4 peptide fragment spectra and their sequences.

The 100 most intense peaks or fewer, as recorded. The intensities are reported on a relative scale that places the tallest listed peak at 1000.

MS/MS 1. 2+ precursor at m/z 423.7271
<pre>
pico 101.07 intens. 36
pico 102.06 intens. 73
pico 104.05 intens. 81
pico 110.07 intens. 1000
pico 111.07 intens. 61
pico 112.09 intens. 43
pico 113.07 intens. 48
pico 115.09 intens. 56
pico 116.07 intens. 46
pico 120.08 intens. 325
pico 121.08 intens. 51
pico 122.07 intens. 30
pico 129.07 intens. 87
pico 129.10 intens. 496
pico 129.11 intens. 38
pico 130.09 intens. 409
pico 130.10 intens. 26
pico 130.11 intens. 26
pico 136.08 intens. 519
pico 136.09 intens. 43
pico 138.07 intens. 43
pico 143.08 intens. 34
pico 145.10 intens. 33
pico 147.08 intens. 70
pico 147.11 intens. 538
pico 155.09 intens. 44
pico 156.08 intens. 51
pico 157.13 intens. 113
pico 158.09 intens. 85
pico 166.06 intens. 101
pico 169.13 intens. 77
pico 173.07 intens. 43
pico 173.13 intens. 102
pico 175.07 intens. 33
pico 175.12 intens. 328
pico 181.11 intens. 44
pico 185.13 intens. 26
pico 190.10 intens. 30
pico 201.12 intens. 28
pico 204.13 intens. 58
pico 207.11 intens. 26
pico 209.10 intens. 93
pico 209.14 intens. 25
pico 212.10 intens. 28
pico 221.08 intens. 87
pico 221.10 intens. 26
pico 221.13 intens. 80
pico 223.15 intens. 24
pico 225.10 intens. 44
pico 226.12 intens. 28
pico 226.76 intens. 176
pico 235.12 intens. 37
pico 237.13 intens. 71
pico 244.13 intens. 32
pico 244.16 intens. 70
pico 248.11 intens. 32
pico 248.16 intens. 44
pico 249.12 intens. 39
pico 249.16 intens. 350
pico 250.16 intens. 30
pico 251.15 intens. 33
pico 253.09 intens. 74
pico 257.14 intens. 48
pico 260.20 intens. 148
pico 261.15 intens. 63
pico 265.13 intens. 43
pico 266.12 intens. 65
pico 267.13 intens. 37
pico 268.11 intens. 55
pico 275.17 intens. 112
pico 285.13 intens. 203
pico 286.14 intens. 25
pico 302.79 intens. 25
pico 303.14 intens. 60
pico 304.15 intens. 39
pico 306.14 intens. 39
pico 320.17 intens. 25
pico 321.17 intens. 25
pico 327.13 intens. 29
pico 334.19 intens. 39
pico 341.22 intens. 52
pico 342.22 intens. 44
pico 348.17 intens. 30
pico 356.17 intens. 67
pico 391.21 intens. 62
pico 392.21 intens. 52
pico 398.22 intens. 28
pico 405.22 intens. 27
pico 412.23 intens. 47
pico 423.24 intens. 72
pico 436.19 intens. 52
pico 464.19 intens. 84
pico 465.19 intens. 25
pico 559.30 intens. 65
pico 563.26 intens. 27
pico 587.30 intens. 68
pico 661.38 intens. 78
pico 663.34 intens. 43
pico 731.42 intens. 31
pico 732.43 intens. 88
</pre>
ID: SSIFHAGK
Probability correct: 98%
Molecular formula: C38H59N11O11; Precursor error: +0.1 ppm; Source protein: Vasculin (GPBP1, Q86WP2); Measured neutral mass: 845.440 Da; Order taken from the database: none
Ions assigned: 110.07: Imm-H, 111.07: Imm-H isotope, 120.08: Imm-F, 121.08: Imm-F isotope, 129.10: y1-H2O+, 130.09: y1-NH3+, 147.08: a2+, 147.11: y1+, 175.07: b2+, 204.13: y2+, 266.12: internal HAG, 275.17: y3+, 356.17: internal FHA, 398.22: internal IFH, 412.23: y4+, 559.30: y5+

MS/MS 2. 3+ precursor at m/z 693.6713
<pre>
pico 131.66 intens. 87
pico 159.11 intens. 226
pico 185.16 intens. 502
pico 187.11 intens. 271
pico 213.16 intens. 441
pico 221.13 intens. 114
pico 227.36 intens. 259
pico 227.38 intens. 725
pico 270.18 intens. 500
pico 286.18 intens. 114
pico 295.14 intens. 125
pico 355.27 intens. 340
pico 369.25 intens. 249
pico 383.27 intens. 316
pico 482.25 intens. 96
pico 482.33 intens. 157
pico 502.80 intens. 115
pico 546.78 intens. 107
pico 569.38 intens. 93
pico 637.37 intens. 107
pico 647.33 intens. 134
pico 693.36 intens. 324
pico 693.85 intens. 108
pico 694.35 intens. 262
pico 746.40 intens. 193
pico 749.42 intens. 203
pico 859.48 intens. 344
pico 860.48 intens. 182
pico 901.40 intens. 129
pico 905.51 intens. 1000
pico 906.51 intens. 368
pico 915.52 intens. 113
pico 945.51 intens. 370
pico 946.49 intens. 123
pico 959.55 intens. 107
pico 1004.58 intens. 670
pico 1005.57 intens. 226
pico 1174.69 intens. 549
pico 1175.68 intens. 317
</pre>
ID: SVVC[Methylthio]SDVEQQVIVIEEEK
Probability correct: 90%
Molecular formula: C87H147N21O33S2; Precursor error: +0.4 ppm; Source protein: Probable ATP-dependent RNA helicase DDX46 (DDX46, Q7L014); Measured neutral mass: 2077.992 Da; Order taken from the database: S1-V2, C4-V11, I14-K18
Ions assigned: 159.11: a2+, 187.11: b2+, 286.18: b3+, 647.33: y5+, 746.40: y6+, 859.48: y7+, 860.48: y7+ isotope

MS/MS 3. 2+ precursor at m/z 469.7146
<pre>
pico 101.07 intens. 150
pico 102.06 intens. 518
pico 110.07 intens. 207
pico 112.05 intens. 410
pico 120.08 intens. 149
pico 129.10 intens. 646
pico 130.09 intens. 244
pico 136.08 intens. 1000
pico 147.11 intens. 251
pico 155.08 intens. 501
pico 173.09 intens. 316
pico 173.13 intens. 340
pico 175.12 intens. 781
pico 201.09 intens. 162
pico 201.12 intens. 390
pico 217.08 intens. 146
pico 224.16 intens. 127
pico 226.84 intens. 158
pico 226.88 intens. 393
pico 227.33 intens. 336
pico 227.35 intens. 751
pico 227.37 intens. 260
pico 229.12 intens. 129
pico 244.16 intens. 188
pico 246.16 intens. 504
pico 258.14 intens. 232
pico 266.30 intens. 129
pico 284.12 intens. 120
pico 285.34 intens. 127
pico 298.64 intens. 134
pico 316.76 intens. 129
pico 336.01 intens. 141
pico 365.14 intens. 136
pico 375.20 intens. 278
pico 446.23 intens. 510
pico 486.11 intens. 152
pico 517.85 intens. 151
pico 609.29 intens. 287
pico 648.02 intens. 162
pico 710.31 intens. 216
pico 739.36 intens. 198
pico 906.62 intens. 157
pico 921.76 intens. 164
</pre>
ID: EAEYAEAR
Probability correct: 99%
Molecular formula: C39H59N11O16; Precursor error: +0.6 ppm; Source protein: SUZ RNA-binding domain-containing (SZRD1, Q7Z422); Measured neutral mass: 937.415 Da; Order taken from the database: E1-A2
Ions assigned: 102.06: a1+, 136.08: Imm-Y, 173.09: a2+, 175.12: y1+, 201.09: b2+, 246.16: y2+, 375.20: y3+, 446.23: y4+, 609.29: y5+

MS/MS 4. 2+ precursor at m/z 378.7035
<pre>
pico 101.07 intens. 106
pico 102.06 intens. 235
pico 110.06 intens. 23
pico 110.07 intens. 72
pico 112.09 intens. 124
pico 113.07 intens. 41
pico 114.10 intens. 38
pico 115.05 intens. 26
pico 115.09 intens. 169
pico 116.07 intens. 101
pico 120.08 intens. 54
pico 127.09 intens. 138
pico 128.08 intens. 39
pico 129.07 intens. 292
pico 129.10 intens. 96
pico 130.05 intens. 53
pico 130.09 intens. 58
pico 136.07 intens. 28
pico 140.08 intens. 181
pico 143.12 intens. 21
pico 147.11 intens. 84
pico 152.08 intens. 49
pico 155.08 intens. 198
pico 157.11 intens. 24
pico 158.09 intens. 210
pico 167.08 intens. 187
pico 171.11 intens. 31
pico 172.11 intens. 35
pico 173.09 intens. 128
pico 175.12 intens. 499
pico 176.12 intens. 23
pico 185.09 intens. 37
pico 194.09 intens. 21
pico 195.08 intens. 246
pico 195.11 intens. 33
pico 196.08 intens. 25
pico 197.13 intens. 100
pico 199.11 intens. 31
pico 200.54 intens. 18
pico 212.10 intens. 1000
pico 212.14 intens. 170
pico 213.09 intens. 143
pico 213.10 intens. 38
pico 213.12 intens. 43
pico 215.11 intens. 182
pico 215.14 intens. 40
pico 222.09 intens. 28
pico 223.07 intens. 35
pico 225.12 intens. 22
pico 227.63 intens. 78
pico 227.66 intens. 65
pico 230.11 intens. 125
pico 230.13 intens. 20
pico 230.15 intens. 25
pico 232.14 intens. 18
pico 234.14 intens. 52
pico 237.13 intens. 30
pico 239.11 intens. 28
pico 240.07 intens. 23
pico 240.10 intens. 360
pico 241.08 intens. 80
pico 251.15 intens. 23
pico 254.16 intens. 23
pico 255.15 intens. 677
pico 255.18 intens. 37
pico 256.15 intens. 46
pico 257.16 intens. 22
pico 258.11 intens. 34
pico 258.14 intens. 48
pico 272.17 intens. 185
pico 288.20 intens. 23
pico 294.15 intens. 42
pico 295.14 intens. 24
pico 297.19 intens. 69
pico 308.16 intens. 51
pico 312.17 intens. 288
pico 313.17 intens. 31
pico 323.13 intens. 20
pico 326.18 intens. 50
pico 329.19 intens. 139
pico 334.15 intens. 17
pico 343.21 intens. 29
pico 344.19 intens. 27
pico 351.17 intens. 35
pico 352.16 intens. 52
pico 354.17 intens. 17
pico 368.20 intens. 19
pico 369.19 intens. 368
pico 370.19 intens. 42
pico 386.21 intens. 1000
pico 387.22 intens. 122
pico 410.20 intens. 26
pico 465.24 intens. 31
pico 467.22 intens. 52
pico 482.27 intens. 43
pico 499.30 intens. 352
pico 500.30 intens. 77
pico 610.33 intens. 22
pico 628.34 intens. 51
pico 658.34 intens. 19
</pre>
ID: QEIGGPR
Probability correct: 99%
Molecular formula: C31H53N11O11; Precursor error: -0.2 ppm; Source protein: Alpha-galactosidase A (GLA, P06280); Measured neutral mass: 755.392 Da; Order taken from the database: none
Ions assigned: 101.07: a1+, 102.06: Imm-E, 112.09: Imm-R-NH3, 115.05: internal GG, 127.09: internal GP-CO, 143.12: internal IG-CO, 155.08: internal GP, 157.11: y1-H2O+, 158.09: y1-NH3+, 171.11: internal IG, 175.12: y1+, 176.12: y1+ isotope, 212.10: internal GGP, 213.10: internal GGP isotope, 230.11: a2+, 240.10: b2-H2O+, 241.08: b2-NH3+, 255.15: y2-NH3+, 256.15: y2-NH3+ isotope, 258.11: b2+, 272.17: y2+, 312.17: y3-NH3+, 313.17: y3-NH3+ isotope, 329.19: y3+, 369.19: y4-NH3+, 370.19: y4-NH3+ isotope, 386.21: y4+, 387.22: y4+ isotope, 410.20: b4-H2O+, 467.22: b5-H2O+, 482.27: y5-NH3+, 499.30: y5+, 500.30: y5+ isotope, 610.33: y6-H2O+, 628.34: y6+

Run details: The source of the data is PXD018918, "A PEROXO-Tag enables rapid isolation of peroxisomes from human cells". Species of origin: Homo sapiens. The study introduces a peroxisome-targeted 3XHA epitope tag (PEROXO-Tag) and an anti-HA immunoprecipitation workflow for rapid isolation of peroxisomes from HEK293T cells, characterised by proteomics. Experimental condition: strain: HEK293T; material: whole-cell lysate; extract: none (whole-cell digest); pool: Control-PEROXO and HA-PEROXO cells combined, high pH fractionated. The protein sample was treated with trypsin for digestion. Measured on Q Exactive HF-X.